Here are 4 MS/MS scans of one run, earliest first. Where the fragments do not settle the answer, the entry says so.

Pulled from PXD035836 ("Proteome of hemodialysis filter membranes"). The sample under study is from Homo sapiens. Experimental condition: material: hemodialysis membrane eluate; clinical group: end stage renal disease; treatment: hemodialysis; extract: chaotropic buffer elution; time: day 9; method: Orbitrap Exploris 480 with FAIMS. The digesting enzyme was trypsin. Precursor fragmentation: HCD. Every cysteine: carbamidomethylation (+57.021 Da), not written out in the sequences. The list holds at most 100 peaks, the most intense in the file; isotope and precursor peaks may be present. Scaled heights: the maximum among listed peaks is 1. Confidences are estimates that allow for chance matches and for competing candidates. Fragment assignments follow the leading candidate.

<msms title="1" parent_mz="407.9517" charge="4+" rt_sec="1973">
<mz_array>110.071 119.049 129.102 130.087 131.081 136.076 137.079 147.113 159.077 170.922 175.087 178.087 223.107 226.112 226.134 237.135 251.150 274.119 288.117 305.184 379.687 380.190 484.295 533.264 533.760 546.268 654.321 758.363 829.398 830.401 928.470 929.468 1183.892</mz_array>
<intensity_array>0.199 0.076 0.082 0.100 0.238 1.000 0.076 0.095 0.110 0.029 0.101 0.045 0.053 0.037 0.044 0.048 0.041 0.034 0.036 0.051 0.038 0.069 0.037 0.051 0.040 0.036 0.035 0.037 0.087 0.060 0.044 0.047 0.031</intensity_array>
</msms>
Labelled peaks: 147.11 y1; 305.18 y3; 758.36 y6; 379.69 y6 2+; 829.40 y7; 928.47 y8; 533.26 y9 2+; 654.32 y11 2+; 129.10 y1-H2O; 130.09 y1-NH3; 546.27 b5-H2O; 223.11 a2; 131.08 int SA-CO; 159.08 int SA; 237.14 int HV; 251.15 int LH; 110.07 H immonium; 136.08 Y immonium; 137.08 Y immonium isotope; 830.40 y7 isotope; 929.47 y8 isotope
Shortlist:
#1 YSAELHVAHW[Oxidation]NSAK (prob. 60%)
#2 YSAELHVAH[Oxidation]WNSAK (prob. 15%)
#3 none of these (prob. 25%)
Precursor neutral mass: 1627.778 Da

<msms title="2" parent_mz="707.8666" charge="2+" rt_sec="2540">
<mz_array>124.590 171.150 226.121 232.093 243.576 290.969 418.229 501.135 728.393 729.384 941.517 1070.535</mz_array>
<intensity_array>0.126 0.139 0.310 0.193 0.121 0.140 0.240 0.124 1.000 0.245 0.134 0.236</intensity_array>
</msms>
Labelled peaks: 418.23 y4; 728.39 y7; 941.52 y9; 1070.54 y10; 232.09 b3
Shortlist:
#1 SGSLENVPNVGVN[Deamidated]K (prob. 80%)
#2 SGSLENVPN[Deamidated]VGVNK (prob. 5%)
#3 none of these (prob. 15%)
Precursor neutral mass: 1413.719 Da

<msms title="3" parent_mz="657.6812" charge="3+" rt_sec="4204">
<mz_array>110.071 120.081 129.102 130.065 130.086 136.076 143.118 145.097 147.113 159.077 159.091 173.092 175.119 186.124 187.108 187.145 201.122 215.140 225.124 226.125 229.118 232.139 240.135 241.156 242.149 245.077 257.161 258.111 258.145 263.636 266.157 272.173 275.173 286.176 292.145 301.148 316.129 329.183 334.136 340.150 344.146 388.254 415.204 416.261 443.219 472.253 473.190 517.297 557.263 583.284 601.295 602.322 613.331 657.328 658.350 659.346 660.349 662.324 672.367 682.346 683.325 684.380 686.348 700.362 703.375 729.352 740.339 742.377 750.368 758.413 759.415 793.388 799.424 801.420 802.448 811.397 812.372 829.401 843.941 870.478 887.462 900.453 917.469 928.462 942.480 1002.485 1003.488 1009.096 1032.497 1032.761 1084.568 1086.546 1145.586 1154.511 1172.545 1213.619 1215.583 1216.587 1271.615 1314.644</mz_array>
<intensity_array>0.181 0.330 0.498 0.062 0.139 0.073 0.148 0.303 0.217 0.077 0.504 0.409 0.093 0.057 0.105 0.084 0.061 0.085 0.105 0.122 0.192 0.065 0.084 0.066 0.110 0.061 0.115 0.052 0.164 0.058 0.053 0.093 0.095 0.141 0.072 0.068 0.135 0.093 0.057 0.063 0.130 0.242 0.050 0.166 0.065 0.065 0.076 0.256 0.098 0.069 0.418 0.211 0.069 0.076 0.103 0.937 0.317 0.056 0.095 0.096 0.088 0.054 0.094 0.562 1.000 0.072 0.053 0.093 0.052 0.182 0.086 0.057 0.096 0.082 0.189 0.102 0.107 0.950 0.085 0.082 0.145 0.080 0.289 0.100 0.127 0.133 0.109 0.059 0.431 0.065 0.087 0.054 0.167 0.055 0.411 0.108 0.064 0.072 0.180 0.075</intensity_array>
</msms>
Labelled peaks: 175.12 y1; 232.14 y2; 416.26 y4; 602.32 y6; 659.35 y7; 758.41 y8; 887.46 y9; 1002.49 y10; 1215.58 y12; 1314.64 y13; 173.09 b2; 286.18 b3; 472.25 b4; 870.48 b8; 1084.57 b10; 1213.62 b11; 145.10 a2; 242.15 int ALG; 344.15 int VDE; 159.09 W immonium; 660.35 y7 isotope; 759.42 y8 isotope; 1003.49 y10 isotope; 1216.59 y12 isotope
Shortlist:
#1 TALWGKVNVDEVGGEALGR (prob. 99%)
Precursor error: -0.2 ppm | Share of listed intensity explained: 29% | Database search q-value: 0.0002 | Precursor neutral mass: 1970.022 Da

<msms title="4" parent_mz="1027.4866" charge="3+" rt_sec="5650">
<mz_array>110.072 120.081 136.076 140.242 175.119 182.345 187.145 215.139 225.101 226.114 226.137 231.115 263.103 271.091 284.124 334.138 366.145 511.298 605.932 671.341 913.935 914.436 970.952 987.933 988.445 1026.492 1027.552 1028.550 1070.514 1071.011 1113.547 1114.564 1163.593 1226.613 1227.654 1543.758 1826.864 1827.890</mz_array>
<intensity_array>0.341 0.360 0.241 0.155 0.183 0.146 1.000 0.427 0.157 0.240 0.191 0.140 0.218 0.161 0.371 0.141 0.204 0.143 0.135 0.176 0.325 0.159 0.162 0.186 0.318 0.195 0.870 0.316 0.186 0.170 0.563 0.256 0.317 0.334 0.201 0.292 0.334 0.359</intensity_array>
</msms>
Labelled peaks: 511.30 y4; 1113.55 y9; 1226.61 y10; 1543.76 y12; 1826.86 y15; 913.94 y15 2+; 970.95 y16 2+; 1070.51 y18 2+; 215.14 b2; 187.15 a2; 231.12 int MV; 263.10 int FD; 284.12 int PGE; 334.14 int FDA; 366.15 int AYM; 110.07 H immonium; 120.08 F immonium; 136.08 Y immonium; 914.44 y15 2+ isotope; 1071.01 y18 2+ isotope
Shortlist:
#1 TLFDAYMVAQNPGEWMLSCQNLNHLK (prob. 90%)
Precursor error: +0.8 ppm | Share of listed intensity explained: 57% | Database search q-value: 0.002 | Precursor neutral mass: 3079.438 Da